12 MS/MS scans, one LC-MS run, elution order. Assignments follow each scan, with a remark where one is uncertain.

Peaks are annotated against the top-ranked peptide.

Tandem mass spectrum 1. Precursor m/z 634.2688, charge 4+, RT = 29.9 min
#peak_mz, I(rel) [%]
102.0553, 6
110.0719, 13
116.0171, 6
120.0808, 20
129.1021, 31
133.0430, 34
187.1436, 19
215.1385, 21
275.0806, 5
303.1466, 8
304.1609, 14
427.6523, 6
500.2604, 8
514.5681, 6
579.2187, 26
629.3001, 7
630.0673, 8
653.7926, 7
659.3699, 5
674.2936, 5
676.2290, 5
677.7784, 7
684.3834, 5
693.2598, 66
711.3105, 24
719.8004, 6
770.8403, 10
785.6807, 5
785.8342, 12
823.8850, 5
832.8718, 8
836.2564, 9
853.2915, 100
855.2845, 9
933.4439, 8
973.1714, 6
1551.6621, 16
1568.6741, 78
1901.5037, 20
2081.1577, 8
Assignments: {"imm(E)": 102.0553, "imm(F)": 120.0808, "imm(C(cam))": 133.0430, "a2": 187.1436, "b2": 215.1385, "internal C[Carbamidomethyl]N": 275.0806, "y2": 304.1609, "y4": 579.2187, "b11^2": 653.7926, "y5-NH3": 676.2290, "y5": 693.2598, "b12^2": 711.3105, "b14-NH3^2": 832.8718, "y6-NH3": 836.2564, "y6": 853.2915, "b13-NH3": 1551.6621, "b13": 1568.6741}
Hits:
1. ITC[Carbamidomethyl]SAKNNKC[Carbamidomethyl]EDFIC[Carbamidomethyl]NC[Carbamidomethyl]DRE - 90%
Modifications: carbamidomethylation on C3, carbamidomethylation on C10, carbamidomethylation on C15 and carbamidomethylation on C17 | Molecular formula: C99H160N32O38S4 | Order taken from the database: I1-T2, C3-E11, C17-D18, R19-E20

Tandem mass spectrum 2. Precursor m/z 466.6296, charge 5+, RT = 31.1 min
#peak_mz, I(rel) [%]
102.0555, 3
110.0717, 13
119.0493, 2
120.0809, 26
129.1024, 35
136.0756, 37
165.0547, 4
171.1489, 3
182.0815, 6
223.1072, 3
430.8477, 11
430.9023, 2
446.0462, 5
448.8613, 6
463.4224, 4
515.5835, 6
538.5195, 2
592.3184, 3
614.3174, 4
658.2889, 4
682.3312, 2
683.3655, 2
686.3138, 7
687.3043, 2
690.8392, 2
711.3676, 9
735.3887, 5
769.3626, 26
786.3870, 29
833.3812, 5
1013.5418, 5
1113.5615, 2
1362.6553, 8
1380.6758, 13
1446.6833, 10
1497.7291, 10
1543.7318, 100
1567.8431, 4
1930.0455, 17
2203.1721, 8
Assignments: {"imm(H)": 110.0717, "imm(F)": 120.0809, "imm(Y)": 136.0756, "y1": 182.0815, "y6": 686.3138, "b6-NH3": 769.3626, "b6": 786.3870, "y7": 833.3812, "y12": 1446.6833, "y13": 1543.7318}
Hits:
1. KNHKYDPGQKYHFGKFGDY - 90%
Modifications: none | Molecular formula: C109H149N29O29 | Order taken from the database: K1-D6, G8-H12, G14-D18

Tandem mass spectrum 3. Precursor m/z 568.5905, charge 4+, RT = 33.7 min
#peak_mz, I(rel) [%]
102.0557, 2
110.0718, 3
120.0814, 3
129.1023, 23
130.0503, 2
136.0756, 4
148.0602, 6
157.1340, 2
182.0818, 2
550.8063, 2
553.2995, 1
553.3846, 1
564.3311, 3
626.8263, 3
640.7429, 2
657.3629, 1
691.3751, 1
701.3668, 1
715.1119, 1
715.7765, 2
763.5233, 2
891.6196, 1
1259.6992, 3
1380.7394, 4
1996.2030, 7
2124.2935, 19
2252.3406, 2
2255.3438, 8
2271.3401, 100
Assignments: {"imm(E)": 102.0557, "y1-H2O": 130.0503, "y1": 148.0602, "a2": 157.1340, "b5": 553.3846, "precursor-NH3^4": 564.3311, "y10^2": 626.8263, "b7": 763.5233, "b8": 891.6196, "y11": 1380.7394, "b17": 1996.2030, "b18": 2124.2935, "precursor": 2271.3401}
Hits:
1. ALIRVPLKKMKSIRETMKE - 90%
Modifications: none | Molecular formula: C100H183N29O26S2 | Order taken from the database: A1-V5, P6-L7, M10-M17

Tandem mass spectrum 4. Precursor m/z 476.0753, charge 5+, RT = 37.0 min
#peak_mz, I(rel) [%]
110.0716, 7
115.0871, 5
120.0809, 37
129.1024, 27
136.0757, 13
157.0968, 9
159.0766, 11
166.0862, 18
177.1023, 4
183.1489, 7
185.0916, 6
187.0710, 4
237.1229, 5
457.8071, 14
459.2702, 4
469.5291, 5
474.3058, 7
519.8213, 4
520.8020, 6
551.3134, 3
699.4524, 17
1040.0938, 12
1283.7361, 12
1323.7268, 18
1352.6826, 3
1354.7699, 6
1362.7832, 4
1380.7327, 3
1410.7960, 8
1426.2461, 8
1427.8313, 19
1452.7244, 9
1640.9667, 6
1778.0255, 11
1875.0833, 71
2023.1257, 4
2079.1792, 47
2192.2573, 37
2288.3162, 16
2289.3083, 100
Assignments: {"imm(H)": 110.0716, "imm(F)": 120.0809, "imm(Y)": 136.0757, "a2": 157.0968, "b2": 185.0916, "y4": 474.3058, "y6": 699.4524, "y17^2": 1040.0938, "y13": 1640.9667, "y14": 1778.0255, "y15": 1875.0833, "y17": 2079.1792, "y18": 2192.2573, "y19": 2289.3083}
Hits:
1. SPIGFPHKRPHFLYPKSRLV - 90%
Modifications: none | Molecular formula: C114H174N32O24 | Order taken from the database: G4-F5, K8-Y14, P15-K16, S17-V20

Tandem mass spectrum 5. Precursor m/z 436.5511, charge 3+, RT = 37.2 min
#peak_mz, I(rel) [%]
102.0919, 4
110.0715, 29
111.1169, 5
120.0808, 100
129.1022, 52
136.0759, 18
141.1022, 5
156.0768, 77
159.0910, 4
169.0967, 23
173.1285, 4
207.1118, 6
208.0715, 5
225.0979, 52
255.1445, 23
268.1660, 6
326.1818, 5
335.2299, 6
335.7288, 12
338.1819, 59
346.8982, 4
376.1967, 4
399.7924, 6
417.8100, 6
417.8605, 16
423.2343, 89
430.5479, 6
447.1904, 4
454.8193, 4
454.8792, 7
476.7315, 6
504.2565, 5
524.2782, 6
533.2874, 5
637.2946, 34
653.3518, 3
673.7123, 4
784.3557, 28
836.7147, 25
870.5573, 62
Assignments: {"imm(H)": 110.0715, "imm(F)": 120.0808, "internal PA-CO": 141.1022, "y1": 156.0768, "internal PA": 169.0967, "b2": 225.0979, "y2": 255.1445, "internal PAV": 268.1660, "y3": 326.1818, "b3": 338.1819, "y4": 423.2343, "precursor-H2O^3": 430.5479, "internal PSDF": 447.1904, "y9-H2O^2": 476.7315, "b5-H2O": 504.2565, "y5": 524.2782, "b6": 637.2946, "b7": 784.3557}
Hits:
1. SHLPSDFTPAVH - 99%
Modifications: none | Molecular formula: C59H86N16O18 | Order taken from the database: S1-H2, P4-D6

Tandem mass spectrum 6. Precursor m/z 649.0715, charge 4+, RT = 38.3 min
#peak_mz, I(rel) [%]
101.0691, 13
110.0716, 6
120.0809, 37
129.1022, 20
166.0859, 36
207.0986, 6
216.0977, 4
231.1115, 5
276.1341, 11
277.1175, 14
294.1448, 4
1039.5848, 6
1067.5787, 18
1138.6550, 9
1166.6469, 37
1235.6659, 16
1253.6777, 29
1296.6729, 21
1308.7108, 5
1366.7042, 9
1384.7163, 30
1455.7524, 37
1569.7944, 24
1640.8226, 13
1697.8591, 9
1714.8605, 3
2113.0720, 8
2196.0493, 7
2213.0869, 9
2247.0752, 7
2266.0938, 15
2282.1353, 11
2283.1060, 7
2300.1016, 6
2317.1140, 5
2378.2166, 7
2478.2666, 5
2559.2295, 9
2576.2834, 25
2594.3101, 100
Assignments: {"imm(Q)": 101.0691, "imm(H)": 110.0716, "imm(F)": 120.0809, "y1": 166.0859, "internal TN": 216.0977, "y2-H2O": 276.1341, "y2-NH3": 277.1175, "y2": 294.1448, "a9": 1039.5848, "b9": 1067.5787, "a10": 1138.6550, "b10": 1166.6469, "b11-H2O": 1235.6659, "b11": 1253.6777, "b12-H2O": 1366.7042, "b12": 1384.7163, "b13": 1455.7524, "b14": 1569.7944, "b15": 1640.8226, "b16": 1697.8591, "b21-NH3": 2196.0493, "b21": 2213.0869, "b22-NH3": 2283.1060, "b22": 2300.1016}
Hits:
1. KLKHYGPGWVSMANAGKDTNGSQF - 90%
Modifications: none | Molecular formula: C115H173N33O34S | Order taken from the database: K1-W9, K17-G21

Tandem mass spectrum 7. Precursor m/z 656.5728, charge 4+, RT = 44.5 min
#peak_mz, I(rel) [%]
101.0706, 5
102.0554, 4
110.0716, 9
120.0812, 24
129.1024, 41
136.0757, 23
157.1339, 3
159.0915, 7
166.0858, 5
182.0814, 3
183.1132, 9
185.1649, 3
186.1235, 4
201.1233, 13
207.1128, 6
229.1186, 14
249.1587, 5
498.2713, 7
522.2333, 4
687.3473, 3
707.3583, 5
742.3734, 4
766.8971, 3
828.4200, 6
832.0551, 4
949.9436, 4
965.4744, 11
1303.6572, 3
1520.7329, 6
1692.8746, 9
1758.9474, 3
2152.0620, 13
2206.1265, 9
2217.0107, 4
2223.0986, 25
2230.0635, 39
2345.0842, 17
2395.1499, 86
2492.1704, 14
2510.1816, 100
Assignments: {"imm(E)": 102.0554, "imm(H)": 110.0716, "imm(F)": 120.0812, "imm(W)": 159.0915, "y1": 166.0858, "internal GK": 186.1235, "a2": 201.1233, "b2": 229.1186, "y4": 498.2713, "y7": 828.4200, "y8": 965.4744, "y17": 2152.0620, "y18": 2223.0986, "y20": 2395.1499, "y21-H2O": 2492.1704, "y21": 2510.1816}
Hits:
1. LDGDAWTNRWVESKHKSDFGKF - 90%
Modifications: none | Molecular formula: C119H171N33O35 | Order taken from the database: G3-D4, W6-K14, K16-D18, F19-K21

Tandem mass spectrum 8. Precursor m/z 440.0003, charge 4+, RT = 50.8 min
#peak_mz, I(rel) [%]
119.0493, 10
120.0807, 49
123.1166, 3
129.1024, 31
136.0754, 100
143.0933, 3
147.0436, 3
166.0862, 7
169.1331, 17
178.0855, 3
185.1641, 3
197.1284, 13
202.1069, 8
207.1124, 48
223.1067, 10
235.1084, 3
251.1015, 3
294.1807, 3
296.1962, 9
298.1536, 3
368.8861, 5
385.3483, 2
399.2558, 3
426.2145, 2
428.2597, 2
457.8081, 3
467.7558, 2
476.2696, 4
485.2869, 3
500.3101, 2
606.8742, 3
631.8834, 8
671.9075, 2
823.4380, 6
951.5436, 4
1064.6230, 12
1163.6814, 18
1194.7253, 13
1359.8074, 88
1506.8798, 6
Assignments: {"imm(F)": 120.0807, "imm(Y)": 136.0754, "y1": 166.0862, "internal PV-CO": 169.1331, "internal PV": 197.1284, "internal SF-CO": 207.1124, "a2": 223.1067, "internal SF": 235.1084, "b2": 251.1015, "y2": 294.1807, "internal PVV": 296.1962, "y7-NH3^2": 467.7558, "y7^2": 476.2696, "y10^2": 631.8834, "y6": 823.4380, "y7": 951.5436, "y8": 1064.6230, "y9": 1163.6814, "y11": 1359.8074, "y12": 1506.8798}
Hits:
1. YSFPVVIKNKTWKF - 99%
Modifications: none | Molecular formula: C88H129N19O19 | Order taken from the database: Y1-S2, N9-W12

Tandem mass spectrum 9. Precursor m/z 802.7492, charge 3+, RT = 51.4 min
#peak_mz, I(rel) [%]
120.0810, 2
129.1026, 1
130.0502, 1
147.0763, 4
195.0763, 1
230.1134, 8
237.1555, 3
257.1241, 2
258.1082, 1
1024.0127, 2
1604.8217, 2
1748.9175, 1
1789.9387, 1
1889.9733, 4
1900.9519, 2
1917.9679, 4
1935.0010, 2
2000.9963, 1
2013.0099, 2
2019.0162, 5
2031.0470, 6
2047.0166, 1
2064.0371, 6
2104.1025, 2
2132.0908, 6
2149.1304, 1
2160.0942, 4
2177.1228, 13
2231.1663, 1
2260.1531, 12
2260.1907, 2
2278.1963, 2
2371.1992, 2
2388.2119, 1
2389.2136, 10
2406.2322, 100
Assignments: {"imm(F)": 120.0810, "y1-NH3": 130.0502, "y1": 147.0763, "b2": 230.1134, "y2-H2O": 257.1241, "y2-NH3": 258.1082, "y17-NH3^2": 1024.0127, "y15": 1748.9175, "b16": 1889.9733, "y16-NH3": 1917.9679, "y16": 1935.0010, "b17-H2O": 2000.9963, "b17": 2019.0162, "y17-NH3": 2047.0166, "y17": 2064.0371, "a18": 2104.1025, "b18": 2132.0908, "y18-NH3": 2160.0942, "y18": 2177.1228, "b19": 2260.1531, "precursor": 2406.2322}
Hits:
1. TQIEWFRAGSALNRMKELQQ - 90%
Modifications: none | Molecular formula: C105H168N32O31S | Order taken from the database: T1-Q2, F6-K16

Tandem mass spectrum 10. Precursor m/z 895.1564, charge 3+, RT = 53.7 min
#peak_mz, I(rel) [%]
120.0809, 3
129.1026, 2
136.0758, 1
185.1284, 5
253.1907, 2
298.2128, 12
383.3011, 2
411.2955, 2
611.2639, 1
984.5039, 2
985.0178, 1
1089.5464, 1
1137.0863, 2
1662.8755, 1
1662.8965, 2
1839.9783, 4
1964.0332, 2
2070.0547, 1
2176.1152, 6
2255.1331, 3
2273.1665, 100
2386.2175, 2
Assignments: {"b2": 185.1284, "b3": 298.2128, "a4": 383.3011, "b4": 411.2955, "internal PPDATE": 611.2639, "y20^2": 1137.0863, "y14": 1662.8965, "y17": 1964.0332, "y19": 2176.1152, "y20": 2273.1665}
Hits:
1. LALLPPDATEPHGQLVRDKVVQTW - 90%
Modifications: none | Molecular formula: C122H195N33O35 | Order taken from the database: L1-A2, P6-D7, A8-E10, P11-W24

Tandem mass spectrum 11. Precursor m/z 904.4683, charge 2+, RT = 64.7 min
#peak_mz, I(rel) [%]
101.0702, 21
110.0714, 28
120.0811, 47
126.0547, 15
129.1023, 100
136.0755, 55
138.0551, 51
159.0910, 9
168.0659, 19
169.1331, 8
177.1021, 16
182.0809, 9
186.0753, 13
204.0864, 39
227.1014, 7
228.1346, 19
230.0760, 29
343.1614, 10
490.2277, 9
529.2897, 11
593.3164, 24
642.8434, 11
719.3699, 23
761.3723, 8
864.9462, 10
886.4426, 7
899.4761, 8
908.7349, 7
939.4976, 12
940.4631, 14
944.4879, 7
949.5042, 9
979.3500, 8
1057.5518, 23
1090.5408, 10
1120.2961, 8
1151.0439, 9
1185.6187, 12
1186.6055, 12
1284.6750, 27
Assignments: {"imm(Q)": 101.0702, "imm(F)": 120.0811, "imm(Y)": 136.0755, "a2": 177.1021, "y1": 182.0809, "internal LND": 343.1614, "b5": 490.2277, "b11^2": 529.2897, "b12^2": 593.3164, "b13^2": 642.8434, "b7": 719.3699, "b10": 944.4879, "b11": 1057.5518, "b12": 1185.6187, "b13": 1284.6750}
Hits:
1. GFGDLKTPAGLQVLNDY - 90%
Modifications: none | Molecular formula: C82H126N20O26 | Order taken from the database: G1-L5, K6-T7, P8-G10, L14-D16

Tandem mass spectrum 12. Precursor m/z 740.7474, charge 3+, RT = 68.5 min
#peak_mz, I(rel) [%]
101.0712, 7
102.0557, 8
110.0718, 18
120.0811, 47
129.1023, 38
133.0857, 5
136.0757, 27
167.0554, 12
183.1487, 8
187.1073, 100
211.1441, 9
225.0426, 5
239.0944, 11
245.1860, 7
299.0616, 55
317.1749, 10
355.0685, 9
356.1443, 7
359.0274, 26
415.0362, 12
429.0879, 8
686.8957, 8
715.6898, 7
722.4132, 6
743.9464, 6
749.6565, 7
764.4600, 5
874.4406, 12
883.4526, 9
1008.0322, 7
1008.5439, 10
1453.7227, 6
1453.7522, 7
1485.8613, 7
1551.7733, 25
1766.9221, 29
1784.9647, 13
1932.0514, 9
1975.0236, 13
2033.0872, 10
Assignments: {"imm(Q)": 101.0712, "imm(E)": 102.0557, "imm(H)": 110.0718, "imm(Y)": 136.0757, "y2": 245.1860, "b16-H2O^2": 874.4406, "b16^2": 883.4526, "b14": 1551.7733, "y18-NH3": 2033.0872}
Hits:
1. VAQHDAYKGLLPEELTPLIL - 60%
2. other - 40%

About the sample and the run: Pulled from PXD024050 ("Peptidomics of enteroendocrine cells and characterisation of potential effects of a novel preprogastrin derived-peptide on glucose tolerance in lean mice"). The biological source of the sample is Mus musculus. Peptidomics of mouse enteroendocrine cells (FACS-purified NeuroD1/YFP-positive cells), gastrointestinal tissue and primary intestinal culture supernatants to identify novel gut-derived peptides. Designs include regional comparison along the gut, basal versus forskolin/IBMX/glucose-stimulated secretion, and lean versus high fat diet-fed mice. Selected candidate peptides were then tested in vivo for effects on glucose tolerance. These peptides were analyzed without prior protease digestion. Instrument: Q Exactive.